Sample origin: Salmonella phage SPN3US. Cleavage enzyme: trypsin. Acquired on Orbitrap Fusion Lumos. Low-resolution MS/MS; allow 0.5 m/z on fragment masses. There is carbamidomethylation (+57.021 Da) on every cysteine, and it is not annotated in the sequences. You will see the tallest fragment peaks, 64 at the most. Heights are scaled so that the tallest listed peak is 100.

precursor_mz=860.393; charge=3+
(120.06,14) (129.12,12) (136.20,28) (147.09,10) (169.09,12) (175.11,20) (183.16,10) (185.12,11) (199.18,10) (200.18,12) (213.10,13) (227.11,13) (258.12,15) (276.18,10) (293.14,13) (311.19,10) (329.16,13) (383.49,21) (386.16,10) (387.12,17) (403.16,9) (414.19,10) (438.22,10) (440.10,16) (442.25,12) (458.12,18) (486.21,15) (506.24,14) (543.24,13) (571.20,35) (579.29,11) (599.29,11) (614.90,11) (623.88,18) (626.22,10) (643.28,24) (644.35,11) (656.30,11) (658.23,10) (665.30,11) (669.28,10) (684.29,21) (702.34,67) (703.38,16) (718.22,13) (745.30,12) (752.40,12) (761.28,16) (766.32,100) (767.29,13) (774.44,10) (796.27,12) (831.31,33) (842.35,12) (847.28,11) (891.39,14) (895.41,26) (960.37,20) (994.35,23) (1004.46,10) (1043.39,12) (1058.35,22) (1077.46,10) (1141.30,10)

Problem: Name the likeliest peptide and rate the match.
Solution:
1. IPACELFETNAQM(+15.99)YEPYAM(+15.99)IR [99%]

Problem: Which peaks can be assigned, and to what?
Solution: [(175.11, "y1"), (506.24, "y4"), (669.28, "y5"), (766.32, "y6"), (895.41, "y7"), (1058.35, "y8"), (702.34, "y11++"), (442.25, "b4"), (571.20, "b5"), (684.29, "b6"), (831.31, "b7"), (960.37, "b8"), (623.88, "b11++"), (761.28, "b13++"), (1043.39, "b9-H2O"), (579.29, "b10-H2O++"), (614.90, "b11-H2O++"), (752.40, "b13-H2O++"), (183.16, "a2"), (414.19, "a4"), (543.24, "a5"), (656.30, "a6"), (120.06, "immonium F"), (767.29, "y6 13C")]

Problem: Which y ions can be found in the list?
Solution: y1, y4, y5, y6, y7, y8 and y11.

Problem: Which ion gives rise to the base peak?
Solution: m/z 766.32 represents y6, namely the last 6 residues (PYAMIR), charge 1+.